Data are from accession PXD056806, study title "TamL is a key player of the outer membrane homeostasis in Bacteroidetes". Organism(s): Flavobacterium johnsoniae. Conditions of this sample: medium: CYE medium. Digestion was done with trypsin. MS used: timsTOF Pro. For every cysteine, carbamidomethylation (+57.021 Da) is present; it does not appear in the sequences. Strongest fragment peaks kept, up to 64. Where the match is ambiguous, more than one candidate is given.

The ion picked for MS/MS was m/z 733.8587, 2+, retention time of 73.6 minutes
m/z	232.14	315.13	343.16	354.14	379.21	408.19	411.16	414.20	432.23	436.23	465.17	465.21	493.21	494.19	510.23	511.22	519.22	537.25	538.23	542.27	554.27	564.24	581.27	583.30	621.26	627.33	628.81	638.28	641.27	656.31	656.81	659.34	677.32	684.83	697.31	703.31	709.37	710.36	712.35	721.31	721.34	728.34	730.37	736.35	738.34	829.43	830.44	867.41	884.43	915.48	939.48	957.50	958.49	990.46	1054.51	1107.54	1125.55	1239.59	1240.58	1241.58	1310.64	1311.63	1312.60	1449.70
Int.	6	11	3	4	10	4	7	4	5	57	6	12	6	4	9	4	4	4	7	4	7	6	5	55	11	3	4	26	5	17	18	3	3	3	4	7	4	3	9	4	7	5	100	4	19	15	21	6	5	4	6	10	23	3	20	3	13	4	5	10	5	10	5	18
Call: no confident match
Observed mass: 1465.703 Da